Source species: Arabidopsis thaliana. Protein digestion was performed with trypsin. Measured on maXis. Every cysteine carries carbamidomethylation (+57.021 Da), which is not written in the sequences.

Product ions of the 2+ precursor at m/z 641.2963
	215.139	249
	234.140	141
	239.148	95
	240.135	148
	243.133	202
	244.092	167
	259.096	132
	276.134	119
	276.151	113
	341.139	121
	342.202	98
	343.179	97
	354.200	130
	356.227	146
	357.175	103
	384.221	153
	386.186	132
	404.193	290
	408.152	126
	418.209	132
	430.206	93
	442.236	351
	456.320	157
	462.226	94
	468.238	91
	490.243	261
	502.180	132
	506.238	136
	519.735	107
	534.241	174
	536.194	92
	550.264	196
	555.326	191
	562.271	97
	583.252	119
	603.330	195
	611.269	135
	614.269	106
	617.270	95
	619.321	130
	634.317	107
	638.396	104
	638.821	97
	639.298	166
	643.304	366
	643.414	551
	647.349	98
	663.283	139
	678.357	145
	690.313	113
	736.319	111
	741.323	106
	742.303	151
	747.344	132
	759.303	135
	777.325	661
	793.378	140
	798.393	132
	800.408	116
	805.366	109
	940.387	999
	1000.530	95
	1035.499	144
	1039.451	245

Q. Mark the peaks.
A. a2 = 215.139; b2 = 243.133; y2 = 276.151; b3 = 342.202; internal NEEE = 502.180; y4 = 534.241; internal YNEE = 536.194; y5 = 663.283; y6-H2O = 759.303; y6 = 777.325; y7 = 940.387; y8 = 1039.451

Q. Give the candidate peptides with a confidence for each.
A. ELVYNEEEEK
Probability: 0.99
Close rivals: none found

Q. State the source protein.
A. carnosine N-methyltransferase (AN1_LOCUS9641, A0A654EY30), residues 27 to 36; the same sequence is also encoded elsewhere (other genes: 1).

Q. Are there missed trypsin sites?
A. None.

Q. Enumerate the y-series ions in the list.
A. y2, y4, y5, y6, y7 and y8.

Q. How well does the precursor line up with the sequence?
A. Calculated m/z: 641.2959; error: +0.6 ppm.